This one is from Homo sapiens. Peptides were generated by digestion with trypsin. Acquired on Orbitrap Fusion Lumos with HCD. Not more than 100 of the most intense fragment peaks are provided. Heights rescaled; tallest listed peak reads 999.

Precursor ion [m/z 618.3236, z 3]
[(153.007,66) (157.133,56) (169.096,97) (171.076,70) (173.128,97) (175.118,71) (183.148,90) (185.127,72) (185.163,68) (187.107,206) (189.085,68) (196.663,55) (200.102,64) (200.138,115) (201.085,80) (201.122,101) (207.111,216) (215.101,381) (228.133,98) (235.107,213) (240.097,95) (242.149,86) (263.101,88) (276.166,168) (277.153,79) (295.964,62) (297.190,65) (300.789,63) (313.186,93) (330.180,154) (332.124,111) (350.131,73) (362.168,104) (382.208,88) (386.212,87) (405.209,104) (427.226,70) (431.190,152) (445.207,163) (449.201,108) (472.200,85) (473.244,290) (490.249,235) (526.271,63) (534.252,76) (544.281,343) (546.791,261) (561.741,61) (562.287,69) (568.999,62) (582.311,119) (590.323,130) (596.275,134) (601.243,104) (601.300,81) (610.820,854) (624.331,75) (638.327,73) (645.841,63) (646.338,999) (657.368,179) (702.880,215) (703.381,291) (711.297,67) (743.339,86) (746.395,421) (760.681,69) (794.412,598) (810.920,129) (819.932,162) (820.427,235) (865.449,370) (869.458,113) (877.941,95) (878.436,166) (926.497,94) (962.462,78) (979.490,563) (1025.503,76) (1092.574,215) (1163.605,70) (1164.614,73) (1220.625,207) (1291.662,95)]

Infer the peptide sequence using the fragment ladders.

The uncharged mass of the precursor at m/z 618.3236 (3+) is 1851.949 Da.

y ions in order from the C-terminus, measured from water plus a proton (19.018):
y1 175.118: +156.100 = R
y2 276.166: +101.048 = T
y3 405.209: +129.043 = E
y4 590.323: +185.114 = K(+57.02)
y6 794.412: +204.089 = a gap that could be F + G
y7 865.449: +71.037 = A
y8 979.490: +114.041 = N
y9 1092.574: +113.084 = L/I
y10 1163.605: +71.031 = A
y11 1220.625: +57.020 = G
y12 1291.662: +71.037 = A
Taking the last y ion from MH+ leaves 561.29 = a stretch of undetermined residues

We read the b series from the N-terminus, starting from a proton (1.007):
b2 215.101: +214.094 = a gap that could be D + V
b3 362.168: +147.067 = F
b4 449.201: +87.033 = S
b5 562.287: +113.086 = L/I

What the steps support is [214.094 Da]FSLAGALNA[204.089 Da]K[+57.0215]ETR; they leave the rest open. I and L are not distinguished.

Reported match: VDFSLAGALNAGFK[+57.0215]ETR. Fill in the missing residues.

The gap of 214.094 is VD, calculated 214.095.
The gap of 204.089 is GF, calculated 204.090.
Total: 1851.948 Da calculated, 1851.949 Da from the precursor.

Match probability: 85%
Other candidates: VDFSLAGALNAGFKE[+57.0215]TR (confidence 5%)
Interpreted peaks for the first candidate: y12^2 = 646.338, y11^2 = 610.820, y6 = 794.412, y8 = 979.490, y14^2 = 746.395, b2 = 215.101, y7 = 865.449, y13^2 13C = 703.381, y9^2 = 546.791, y8^2 = 490.249, y15^2 13C = 820.427, internal FS-CO = 207.111, y13^2 = 702.880, y9 = 1092.574, internal FS = 235.107, y11 = 1220.625, a2 = 187.107, y2 = 276.166, y15^2 = 819.932, b4-H2O = 431.190, y4 = 590.323, y15-H2O^2 = 810.920, y10^2 = 582.311, internal LN-CO = 200.138, internal DFS-H2O = 332.124, b4 = 449.201, b3 = 362.168, y3 = 405.209, internal SL = 201.122, internal LN = 228.133, internal SL-CO = 173.128, y12 = 1291.662, internal LAGA = 313.186, internal DF = 263.101, internal LAG = 242.149, y8-NH3 = 962.462, internal DFS = 350.131, y10 13C = 1164.614, internal LA = 185.127, y1 = 175.118, y10 = 1163.605, b5 = 562.287, internal AGA = 200.102, internal LA-CO = 157.133